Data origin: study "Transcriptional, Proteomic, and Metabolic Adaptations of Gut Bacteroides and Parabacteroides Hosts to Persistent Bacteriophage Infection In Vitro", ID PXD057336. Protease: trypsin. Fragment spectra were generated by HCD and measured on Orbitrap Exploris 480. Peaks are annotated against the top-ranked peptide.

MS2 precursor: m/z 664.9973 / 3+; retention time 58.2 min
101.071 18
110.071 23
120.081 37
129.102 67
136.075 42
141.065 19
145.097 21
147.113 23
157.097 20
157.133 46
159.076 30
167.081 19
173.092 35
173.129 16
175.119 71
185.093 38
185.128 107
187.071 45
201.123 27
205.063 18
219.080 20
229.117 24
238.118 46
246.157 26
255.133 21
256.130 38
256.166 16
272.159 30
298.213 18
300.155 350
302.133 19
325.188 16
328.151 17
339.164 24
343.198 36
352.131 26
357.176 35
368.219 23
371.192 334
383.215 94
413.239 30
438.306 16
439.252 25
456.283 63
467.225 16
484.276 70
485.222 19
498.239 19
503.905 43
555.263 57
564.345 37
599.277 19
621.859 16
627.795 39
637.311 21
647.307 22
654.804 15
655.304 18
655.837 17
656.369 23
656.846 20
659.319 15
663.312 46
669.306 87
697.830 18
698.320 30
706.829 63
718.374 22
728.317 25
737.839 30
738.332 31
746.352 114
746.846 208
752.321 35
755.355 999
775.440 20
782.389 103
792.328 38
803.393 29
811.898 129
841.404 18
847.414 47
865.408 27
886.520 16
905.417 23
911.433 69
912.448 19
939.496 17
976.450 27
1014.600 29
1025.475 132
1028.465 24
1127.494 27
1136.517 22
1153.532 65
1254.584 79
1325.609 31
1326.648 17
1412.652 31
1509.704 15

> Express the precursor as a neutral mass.
Using (m/z − 1.00728) × 3, the mass is 1991.970 Da.

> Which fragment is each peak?
101.071 = immonium Q, 110.071 = immonium H, 145.097 = internal AT-CO, 157.097 = internal PS-CO, 157.133 = internal IA-CO, 159.076 = a2, 167.081 = internal PS-H2O, 173.092 = internal AT, 175.119 = y1, 185.093 = internal PS, 185.128 = internal IA, 187.071 = b2, 201.123 = internal DI-CO, 229.117 = internal DI, 238.118 = internal PSA-H2O, 246.157 = y2, 256.130 = internal PSA, 272.159 = a3, 298.213 = internal IAL, 300.155 = b3, 339.164 = internal NEL-H2O, 343.198 = a4, 357.176 = internal NEL, 371.192 = b4, 383.215 = y3, 413.239 = internal DIAL, 456.283 = a5, 484.276 = b5, 498.239 = y4, 555.263 = y5, 599.277 = internal PSATQN, 627.795 = y11++, 654.804 = y12-NH3++, 655.304 = y12-NH3++ 13C, 659.319 = parent-NH3+++, 663.312 = y12++, 669.306 = y6, 697.830 = y13-H2O++, 698.320 = y13-NH3++, 706.829 = y13++, 746.352 = y14-H2O++, 746.846 = y14-NH3++, 755.355 = y14++, 782.389 = y7, 811.898 = y15++, 847.414 = y16++, 865.408 = b17-H2O++, 911.433 = y8, 1025.475 = y9, 1136.517 = y10-NH3, 1153.532 = y10, 1254.584 = y11, 1325.609 = y12, 1412.652 = y13, 1509.704 = y14

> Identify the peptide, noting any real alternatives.
ADIALPSATQNELNGDHAR (confidence 0.99)

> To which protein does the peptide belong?
Glutamate dehydrogenase (HMPREF2531_00401, A0A139LU11, Bacteroides intestinalis), residues 312 to 330; it is shared, with other genes numbering 2.